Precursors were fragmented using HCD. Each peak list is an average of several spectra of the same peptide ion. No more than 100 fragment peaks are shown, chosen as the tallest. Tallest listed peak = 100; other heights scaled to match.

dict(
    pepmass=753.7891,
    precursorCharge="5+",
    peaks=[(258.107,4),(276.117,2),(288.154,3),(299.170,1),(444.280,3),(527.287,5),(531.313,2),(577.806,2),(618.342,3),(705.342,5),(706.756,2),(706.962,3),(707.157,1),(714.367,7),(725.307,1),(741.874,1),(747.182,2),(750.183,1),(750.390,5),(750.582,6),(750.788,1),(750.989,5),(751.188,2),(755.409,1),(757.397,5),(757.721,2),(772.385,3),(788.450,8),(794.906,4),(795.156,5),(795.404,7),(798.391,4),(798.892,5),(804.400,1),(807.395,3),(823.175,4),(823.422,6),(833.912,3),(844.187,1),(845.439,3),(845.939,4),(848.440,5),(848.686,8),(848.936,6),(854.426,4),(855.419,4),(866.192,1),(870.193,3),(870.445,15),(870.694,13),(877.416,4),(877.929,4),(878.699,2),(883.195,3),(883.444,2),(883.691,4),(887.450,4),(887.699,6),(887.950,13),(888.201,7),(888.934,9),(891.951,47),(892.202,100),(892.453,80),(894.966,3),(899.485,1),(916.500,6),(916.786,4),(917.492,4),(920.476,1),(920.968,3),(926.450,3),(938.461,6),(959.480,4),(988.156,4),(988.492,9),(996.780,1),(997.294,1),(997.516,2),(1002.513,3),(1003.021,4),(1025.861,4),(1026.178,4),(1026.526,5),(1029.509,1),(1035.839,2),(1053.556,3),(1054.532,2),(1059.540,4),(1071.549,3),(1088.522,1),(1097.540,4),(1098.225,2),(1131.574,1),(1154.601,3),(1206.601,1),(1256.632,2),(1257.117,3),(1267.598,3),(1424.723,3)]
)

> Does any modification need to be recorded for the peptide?
Yes, this peptide carries carbamidomethylation on C21.

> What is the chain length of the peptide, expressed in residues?
It contains 34 residues.

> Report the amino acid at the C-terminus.
The residue is lysine (K).

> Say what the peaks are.
288.154 -> b(3) | 444.280 -> y(4) | 527.287 -> y(10)^2 | 531.313 -> y(5) | 577.806 -> y(11)^2 | 618.342 -> y(6) | 714.367 -> y(19)^3 | 750.183 -> precursor-H2O^5 | 750.390 -> precursor-NH3^5 | 750.582 -> precursor-NH3^5 M+1 | 750.788 -> precursor-NH3^5 M+2 | 750.989 -> precursor-NH3^5 M+3 | 788.450 -> y(8) | 798.391 -> y(15)-H2O^2 | 798.892 -> y(15)-NH3^2 | 804.400 -> b(15)-NH3^2 | 807.395 -> y(15)^2 | 854.426 -> y(22)^3 | 888.934 -> y(16)^2 | 899.485 -> y(9)-NH3 | 916.500 -> y(9) | 917.492 -> y(9) M+1 | 938.461 -> y(17)^2 | 988.156 -> y(26)^3 | 988.492 -> y(26)^3 M+1 | 1002.513 -> y(18)^2 | 1003.021 -> y(18)^2 M+1 | 1025.861 -> y(27)^3 | 1026.178 -> y(27)^3 M+1 | 1026.526 -> y(27)^3 M+2 | 1053.556 -> y(10) | 1059.540 -> y(28)^3 | 1154.601 -> y(11) | 1256.632 -> b(22)^2 | 1257.117 -> b(22)^2 M+1

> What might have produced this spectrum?
- SLSSTLTLSKADYEKHKVYAC(cam)EVTHQGLSSPVTK, probability 99%

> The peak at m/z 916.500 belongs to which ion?
The ion at m/z 916.500 is y(9), corresponding to the last 9 residues (QGLSSPVTK), charge 1+.

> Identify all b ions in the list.
b3 and b22.

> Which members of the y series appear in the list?
y4, y5, y6, y8, y9, y10, y11, y15, y16, y17, y18, y19, y22, y26, y27 and y28.